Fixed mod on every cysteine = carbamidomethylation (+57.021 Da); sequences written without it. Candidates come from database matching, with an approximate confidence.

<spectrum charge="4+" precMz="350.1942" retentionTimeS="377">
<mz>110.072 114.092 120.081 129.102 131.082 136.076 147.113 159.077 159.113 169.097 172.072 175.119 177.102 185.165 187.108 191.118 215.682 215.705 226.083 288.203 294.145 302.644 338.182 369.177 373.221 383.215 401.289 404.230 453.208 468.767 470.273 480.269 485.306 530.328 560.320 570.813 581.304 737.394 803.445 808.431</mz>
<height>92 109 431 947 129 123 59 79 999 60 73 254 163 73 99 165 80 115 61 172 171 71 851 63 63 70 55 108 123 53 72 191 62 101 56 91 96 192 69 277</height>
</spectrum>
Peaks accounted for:
175.12 y(1) +R
338.18 y(2) +Y
453.21 y(3) +D
581.30 y(4) +K
737.39 y(6) +GV
808.43 y(7) +A
468.77 y(8)++ +K
570.81 y(10)++ +GF
159.08 b(2) +AS
131.08 a(2)
404.23 internal GFKA
120.08 immonium F
136.08 immonium Y
Possible identities:
1. ASVGFKAGVKDYR [99%]
Modifications: none
Chemical formula: C63H100N18O18
Monoisotopic mass: 1396.7463 Da
Measured neutral mass: 1396.748 Da
Stretches of unproven order: A1-S2, G4-F5, G8-V9

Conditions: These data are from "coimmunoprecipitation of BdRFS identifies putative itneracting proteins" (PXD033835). Sampled organism(s): Brachypodium distachyon. Experimental condition: material: leaf; health: healthy; extract: co-immunoprecipitation eluate, in-gel trypsin digest. Cleaved with trypsin. Data were collected with HCD fragmentation on Q Exactive HF.